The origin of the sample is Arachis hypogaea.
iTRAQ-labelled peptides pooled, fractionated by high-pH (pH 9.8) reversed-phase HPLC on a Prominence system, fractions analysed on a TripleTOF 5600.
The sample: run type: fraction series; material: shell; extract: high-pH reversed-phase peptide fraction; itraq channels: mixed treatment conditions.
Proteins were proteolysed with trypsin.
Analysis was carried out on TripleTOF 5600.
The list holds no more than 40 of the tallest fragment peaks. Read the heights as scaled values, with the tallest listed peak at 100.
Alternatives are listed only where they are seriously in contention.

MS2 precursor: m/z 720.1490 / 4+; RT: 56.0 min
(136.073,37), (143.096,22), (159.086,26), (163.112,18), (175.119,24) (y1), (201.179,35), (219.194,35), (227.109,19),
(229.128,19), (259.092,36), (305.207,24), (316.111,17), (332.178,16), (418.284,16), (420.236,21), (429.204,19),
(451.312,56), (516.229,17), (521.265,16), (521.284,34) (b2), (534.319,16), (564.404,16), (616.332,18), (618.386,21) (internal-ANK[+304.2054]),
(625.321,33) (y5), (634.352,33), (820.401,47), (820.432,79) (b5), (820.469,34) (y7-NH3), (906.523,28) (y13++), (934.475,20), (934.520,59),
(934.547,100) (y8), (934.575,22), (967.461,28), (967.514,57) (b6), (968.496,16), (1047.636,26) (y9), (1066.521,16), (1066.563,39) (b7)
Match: [+304.2054]-SELADFVFANK[+304.2054]LPLVTTFTR
How sure: 90%
Mods: an iTRAQ 8-plex tag on the N-terminus and an iTRAQ 8-plex tag on K11
Chemical formula: C120[13C]14H213N31[15N]2O36
Calculated monoisotopic mass: 2876.6261 Da
Precursor mass error: -20.6 ppm
Explained intensity: 39%
Bonds covered: 8 of 19
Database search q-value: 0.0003
Observed mass: 2876.567 Da
Stretches of unproven order: S1-E2, L3-D5, F8-K11, P13-V15, T16-T19